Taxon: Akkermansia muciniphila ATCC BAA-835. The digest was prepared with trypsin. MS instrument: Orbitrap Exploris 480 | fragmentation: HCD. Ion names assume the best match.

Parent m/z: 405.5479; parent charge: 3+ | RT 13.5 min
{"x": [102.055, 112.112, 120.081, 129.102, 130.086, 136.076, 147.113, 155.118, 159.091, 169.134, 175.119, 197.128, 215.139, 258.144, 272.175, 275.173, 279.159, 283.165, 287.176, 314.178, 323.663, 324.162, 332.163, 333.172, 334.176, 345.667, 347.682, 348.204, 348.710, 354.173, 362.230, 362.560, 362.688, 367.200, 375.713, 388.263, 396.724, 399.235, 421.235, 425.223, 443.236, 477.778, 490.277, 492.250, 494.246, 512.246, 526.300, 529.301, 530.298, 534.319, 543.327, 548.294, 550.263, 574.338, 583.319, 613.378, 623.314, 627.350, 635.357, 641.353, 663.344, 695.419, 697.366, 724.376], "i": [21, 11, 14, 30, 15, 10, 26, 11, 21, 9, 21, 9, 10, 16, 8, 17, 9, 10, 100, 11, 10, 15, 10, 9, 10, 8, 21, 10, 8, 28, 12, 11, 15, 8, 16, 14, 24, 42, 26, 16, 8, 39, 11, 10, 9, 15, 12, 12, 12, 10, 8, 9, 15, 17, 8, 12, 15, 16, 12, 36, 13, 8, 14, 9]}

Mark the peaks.
102.055 is immonium E; 129.102 is y1-H2O; 130.086 is y1-NH3; 147.113 is y1; 159.091 is immonium W; 258.144 is y2-NH3; 275.173 is y2; 279.159 is y4-NH3^2; 388.263 is y3; 425.223 is b5; 492.250 is y9-H2O^2; 494.246 is b6-H2O; 574.338 is y4

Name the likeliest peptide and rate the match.
1) GRPGGSEWIQK - 99%

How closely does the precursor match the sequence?
Since the calculated m/z is 405.5474, the error works out to +1.2 ppm.

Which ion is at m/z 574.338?
m/z 574.338 is identified as y4, representing the last 4 residues (WIQK), charge 1+.

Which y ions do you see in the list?
y1, y2, y3 and y4.